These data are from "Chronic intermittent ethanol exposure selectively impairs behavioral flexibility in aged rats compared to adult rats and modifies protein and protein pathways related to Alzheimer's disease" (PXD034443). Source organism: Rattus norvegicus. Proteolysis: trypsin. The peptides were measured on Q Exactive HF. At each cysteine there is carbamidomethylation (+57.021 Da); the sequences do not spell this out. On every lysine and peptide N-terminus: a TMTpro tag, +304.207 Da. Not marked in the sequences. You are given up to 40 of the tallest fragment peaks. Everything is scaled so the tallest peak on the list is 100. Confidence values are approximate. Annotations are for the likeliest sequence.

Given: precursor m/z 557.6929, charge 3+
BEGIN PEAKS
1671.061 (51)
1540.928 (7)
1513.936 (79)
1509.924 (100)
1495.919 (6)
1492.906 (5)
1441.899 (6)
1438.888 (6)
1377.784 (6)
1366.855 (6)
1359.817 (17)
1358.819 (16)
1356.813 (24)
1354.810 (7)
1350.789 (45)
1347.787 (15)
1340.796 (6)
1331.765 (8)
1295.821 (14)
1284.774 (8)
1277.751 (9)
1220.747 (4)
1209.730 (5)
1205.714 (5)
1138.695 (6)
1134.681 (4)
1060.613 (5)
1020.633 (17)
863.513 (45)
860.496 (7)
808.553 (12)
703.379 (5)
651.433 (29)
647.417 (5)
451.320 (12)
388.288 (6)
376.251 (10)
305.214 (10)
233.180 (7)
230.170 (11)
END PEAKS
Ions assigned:
m/z 451.320: y1 +K
m/z 651.433: y3 +SL
m/z 863.513: y5 +PD
m/z 1295.821: y6 +K
m/z 376.251: b1 +A
m/z 808.553: b2 +K
m/z 1020.633: b4 +PD
m/z 1220.747: b6 +SL
m/z 1671.061: prec
m/z 305.214: tag ion
Putative peptide: AKPDSLK
Est. probability: 90%
PTMs: only the fixed ones; Formula: C57[13C]21H134N12[15N]6O20; Calculated mass: 1670.0548 Da; Precursor mass error: +1.2 ppm; Intensity explained: 32%; Precursor neutral mass: 1670.057 Da; Order not shown by the fragments: P3-D4, S5-L6